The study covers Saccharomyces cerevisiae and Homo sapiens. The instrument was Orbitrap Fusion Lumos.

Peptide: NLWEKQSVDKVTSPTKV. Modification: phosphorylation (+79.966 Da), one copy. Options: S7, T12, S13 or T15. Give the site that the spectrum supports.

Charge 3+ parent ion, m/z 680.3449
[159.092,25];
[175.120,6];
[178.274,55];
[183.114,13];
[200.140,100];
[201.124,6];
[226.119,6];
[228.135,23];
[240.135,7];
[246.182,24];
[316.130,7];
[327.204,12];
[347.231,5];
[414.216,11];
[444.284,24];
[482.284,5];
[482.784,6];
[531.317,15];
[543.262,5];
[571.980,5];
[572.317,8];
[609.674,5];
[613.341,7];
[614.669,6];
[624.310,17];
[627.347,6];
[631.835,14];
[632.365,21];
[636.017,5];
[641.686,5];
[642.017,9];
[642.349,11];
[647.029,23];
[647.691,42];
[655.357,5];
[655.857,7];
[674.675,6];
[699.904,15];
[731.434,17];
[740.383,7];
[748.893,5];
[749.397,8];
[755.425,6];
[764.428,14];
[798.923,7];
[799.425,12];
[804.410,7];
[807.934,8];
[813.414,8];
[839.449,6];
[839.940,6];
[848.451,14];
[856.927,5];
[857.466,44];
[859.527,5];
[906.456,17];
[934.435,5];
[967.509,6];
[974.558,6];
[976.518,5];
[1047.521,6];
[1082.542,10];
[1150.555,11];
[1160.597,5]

Assigned site S7: NLWEKQS(ph)VDKVTSPTKV. Take y6 at 632.365, y7 at 731.434 and y9 at 974.558: this evidence fits S7 and not T12. Judged by y5 at 531.317, y6 at 632.365 and y7 at 731.434, the fit is to S7 and not to S13. Looking at y4 at 444.284, y6 at 632.365 and y7 at 731.434, the match is with S7, not with T15.

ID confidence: confident
Annotated peaks:
159.092 Imm-W
183.114 internal-VT-H2O
200.140 a2
201.124 internal-VT
228.135 b2
246.182 y2
316.130 internal-WE
327.204 internal-PTK
347.231 y3
414.216 b3
444.284 y4
531.317 y5
543.262 b4
632.365 y6
647.691 precursor-H3PO4^3+
655.357 b11-H3PO4^2+
655.857 b11-H3PO4^2+ 13C
674.675 precursor-NH3^3+
699.904 y13-H3PO4^2+
731.434 y7
740.383 y13-NH3^2+
748.893 y13^2+
749.397 b13-H3PO4^2+
764.428 y14-H3PO4^2+
804.410 y14-H2O^2+
813.414 y14^2+
848.451 b15-H3PO4^2+
857.466 y15-H3PO4^2+
859.527 y8
906.456 y15^2+
967.509 b8-H3PO4
974.558 y9
1082.542 b9-H3PO4